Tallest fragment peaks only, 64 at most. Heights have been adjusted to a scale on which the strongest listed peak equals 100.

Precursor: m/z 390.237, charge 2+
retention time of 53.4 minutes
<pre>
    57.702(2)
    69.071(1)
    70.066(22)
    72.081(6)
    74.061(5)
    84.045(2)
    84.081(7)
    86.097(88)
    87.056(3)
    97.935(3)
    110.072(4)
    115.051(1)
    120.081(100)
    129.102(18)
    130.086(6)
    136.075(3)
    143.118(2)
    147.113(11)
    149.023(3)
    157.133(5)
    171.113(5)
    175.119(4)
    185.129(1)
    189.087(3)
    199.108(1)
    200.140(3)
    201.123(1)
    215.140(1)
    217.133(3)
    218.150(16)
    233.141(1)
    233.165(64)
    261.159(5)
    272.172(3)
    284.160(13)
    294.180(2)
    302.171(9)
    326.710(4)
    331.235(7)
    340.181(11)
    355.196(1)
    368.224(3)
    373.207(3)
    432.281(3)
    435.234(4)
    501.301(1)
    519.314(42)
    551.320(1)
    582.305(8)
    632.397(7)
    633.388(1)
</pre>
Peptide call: FISTLAK, high
Elemental formula: C37H62N8O10
Monoisotopic mass: 778.4589 Da
Intensity explained: 80%
Bond coverage: 6 of 6
Neutral mass: 778.459 Da
Explained peaks:
| m/z | ion |
|---|---|
| 147.113 | y1 |
| 218.150 | y2 |
| 331.235 | y3 |
| 432.281 | y4 |
| 519.314 | y5 |
| 632.397 | y6 |
| 261.159 | b2 |
| 129.102 | y1-H2O |
| 130.086 | y1-NH3 |
| 200.140 | y2-H2O |
| 201.123 | y2-NH3 |
| 501.301 | y5-H2O |
| 233.165 | a2 |
| 157.133 | internal LA-CO |
| 185.129 | internal LA |
| 189.087 | internal ST |
| 215.140 | internal TL |
| 284.160 | internal IST-H2O |
| 302.171 | internal IST |
| 373.207 | internal STLA |
| 74.061 | imm T |
| 84.081 | imm K-NH3 |
| 86.097 | imm L/I |
| 120.081 | imm F |

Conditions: Sample source (organism): Nematostella vectensis. The digesting enzyme was trypsin. The instrument in this experiment was Q Exactive; ions were fragmented by HCD.